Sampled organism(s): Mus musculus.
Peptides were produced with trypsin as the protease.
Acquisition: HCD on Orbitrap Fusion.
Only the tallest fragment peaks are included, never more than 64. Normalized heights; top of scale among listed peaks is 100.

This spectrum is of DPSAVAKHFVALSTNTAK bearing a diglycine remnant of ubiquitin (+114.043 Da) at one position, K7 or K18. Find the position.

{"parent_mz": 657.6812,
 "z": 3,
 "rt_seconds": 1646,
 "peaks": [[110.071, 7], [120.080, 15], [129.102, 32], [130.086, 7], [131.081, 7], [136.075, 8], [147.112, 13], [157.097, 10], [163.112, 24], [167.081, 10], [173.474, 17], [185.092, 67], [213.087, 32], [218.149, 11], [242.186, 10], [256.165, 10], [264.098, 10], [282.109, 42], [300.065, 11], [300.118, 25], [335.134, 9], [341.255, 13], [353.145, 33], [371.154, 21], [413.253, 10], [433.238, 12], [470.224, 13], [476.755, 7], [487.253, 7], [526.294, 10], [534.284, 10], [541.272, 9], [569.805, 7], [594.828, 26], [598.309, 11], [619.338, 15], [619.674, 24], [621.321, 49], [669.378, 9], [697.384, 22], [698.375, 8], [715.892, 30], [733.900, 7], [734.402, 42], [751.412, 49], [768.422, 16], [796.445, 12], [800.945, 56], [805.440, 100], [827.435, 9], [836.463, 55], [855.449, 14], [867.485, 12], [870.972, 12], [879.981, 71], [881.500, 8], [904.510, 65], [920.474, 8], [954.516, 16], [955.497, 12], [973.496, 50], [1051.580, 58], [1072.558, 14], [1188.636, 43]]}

With the modification on K7 there is a fit to y8 at 805.440, y9 at 904.510 and y10 at 1051.580; with it on K18 there is not. The modified residue is K7: DPSAVAK(gg)HFVALSTNTAK.

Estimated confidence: 0.99
What each peak is: 805.440 y8, 879.981 y16^2+, 185.092 a2, 904.510 y9, 1051.580 y10, 800.945 y14^2+, 836.463 y15^2+, 751.412 y13^2+, 621.321 y6, 1188.636 y11, 282.109 b3-18, 734.402 y7, 353.145 b4-18, 129.102 y1-18, 213.087 b2, 715.892 y12^2+, 594.828 y11^2+, 300.118 b3, 619.674 y17^3+ 13C, 371.154 b4, 120.080 immonium F, 619.338 y17^3+, 147.112 y1, 470.224 b5, 433.238 y4, 870.972 y16-18^2+, 598.309 internal AK(gg)HF, 218.149 y2, 534.284 y5, 413.253 internal VAK(gg), 526.294 y10^2+, 110.071 immonium H, 130.086 y1-17